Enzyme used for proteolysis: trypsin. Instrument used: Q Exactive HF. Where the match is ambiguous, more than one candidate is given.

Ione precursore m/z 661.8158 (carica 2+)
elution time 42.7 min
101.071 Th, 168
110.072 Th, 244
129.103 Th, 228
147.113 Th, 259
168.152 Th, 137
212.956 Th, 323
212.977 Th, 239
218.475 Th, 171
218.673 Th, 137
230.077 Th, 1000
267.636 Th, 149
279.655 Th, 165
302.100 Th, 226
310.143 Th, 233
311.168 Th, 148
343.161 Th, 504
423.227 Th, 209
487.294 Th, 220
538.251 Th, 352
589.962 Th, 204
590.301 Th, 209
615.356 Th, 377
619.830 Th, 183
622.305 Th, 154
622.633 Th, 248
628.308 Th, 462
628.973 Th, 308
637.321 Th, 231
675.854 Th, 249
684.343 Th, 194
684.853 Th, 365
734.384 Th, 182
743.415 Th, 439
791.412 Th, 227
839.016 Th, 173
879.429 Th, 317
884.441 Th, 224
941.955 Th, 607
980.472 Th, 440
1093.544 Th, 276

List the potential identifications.
NDITNQVDLM(diox)K [0.90]

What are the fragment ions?
m/z 230.077: b2
m/z 343.161: b3
m/z 980.472: y8
m/z 538.251: y4
m/z 879.429: y7
m/z 147.113: y1
m/z 310.143: y2
m/z 637.321: y5
m/z 129.103: y1-H2O
m/z 423.227: y3
m/z 101.071: imm(Q)